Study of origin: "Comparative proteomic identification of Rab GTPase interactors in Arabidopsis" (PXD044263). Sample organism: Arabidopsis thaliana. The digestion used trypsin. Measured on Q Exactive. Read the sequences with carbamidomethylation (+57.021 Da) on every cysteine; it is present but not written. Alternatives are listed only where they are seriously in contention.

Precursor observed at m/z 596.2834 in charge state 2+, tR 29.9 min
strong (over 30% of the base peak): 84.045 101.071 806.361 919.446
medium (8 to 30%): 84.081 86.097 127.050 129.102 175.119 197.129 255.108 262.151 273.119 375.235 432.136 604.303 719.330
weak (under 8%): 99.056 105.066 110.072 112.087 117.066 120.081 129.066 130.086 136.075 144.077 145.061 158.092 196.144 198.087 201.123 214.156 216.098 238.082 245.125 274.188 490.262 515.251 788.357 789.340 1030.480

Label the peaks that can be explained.
175.119 [y1 +R]; 262.151 [y2 +S]; 375.235 [y3 +I]; 490.262 [y4 +D]; 604.303 [y5 +N]; 719.330 [y6 +D]; 806.361 [y7 +S]; 919.446 [y8 +L]; 145.061 [b2 +GS]; 273.119 [b3 +Q]; 158.092 [y1-NH3]; 788.357 [y7-H2O]; 789.340 [y7-NH3]; 1030.480 [y9-NH3]; 515.251 [y9-H2O 2+]; 127.050 [b2-H2O]; 255.108 [b3-H2O]; 117.066 [a2]; 245.125 [a3]; 198.087 [internal SQ-H2O]; 201.123 [internal LS]; 216.098 [internal SQ]; 432.136 [internal SDND]; 84.045 [immonium Q-NH3]; 86.097 [immonium L/I]; 101.071 [immonium Q]; 112.087 [immonium R-NH3]

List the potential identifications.
GSQLSDNDISR
How sure: confident